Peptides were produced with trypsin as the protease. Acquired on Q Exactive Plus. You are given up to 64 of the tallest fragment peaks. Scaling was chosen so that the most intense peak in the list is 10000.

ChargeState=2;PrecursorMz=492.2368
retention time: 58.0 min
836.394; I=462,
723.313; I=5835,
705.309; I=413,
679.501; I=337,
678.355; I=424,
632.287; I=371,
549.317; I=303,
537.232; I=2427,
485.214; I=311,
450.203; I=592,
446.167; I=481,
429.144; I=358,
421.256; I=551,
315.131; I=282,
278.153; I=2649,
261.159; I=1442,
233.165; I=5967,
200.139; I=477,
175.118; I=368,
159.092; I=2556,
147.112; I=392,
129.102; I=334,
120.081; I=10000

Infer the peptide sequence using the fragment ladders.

Precursor m/z 492.2368, charge 2+, neutral mass 982.459 Da.

Stepping through the y ions from the C-terminus, beginning from water plus a proton (19.018):
y1 147.112: +128.094 = K
y2 278.153: +131.041 = M
y4 450.203: +172.050 = possibly D + G (order not shown)
y5 537.232: +87.029 = S
y6 723.313: +186.081 = W
y7 836.394: +113.081 = L/I
From the end of the y ladder to the whole peptide (MH+): 147.07 = F

Combined: FLWS[172.050]MK. These steps give only the mass of each gap. L stands for leucine or isoleucine, which have the same mass.

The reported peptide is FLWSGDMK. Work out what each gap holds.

172.050 = GD (calculated 172.048)
The whole peptide comes to 982.458 Da, against 982.459 measured.

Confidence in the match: confident, 98%
Fragment assignments: 120.08 = imm(F), 129.10 = y1-H2O, 147.11 = y1, 159.09 = imm(W), 233.17 = a2, 261.16 = b2, 278.15 = y2, 446.17 = int WSGD, 450.20 = y4, 537.23 = y5, 723.31 = y6, 836.39 = y7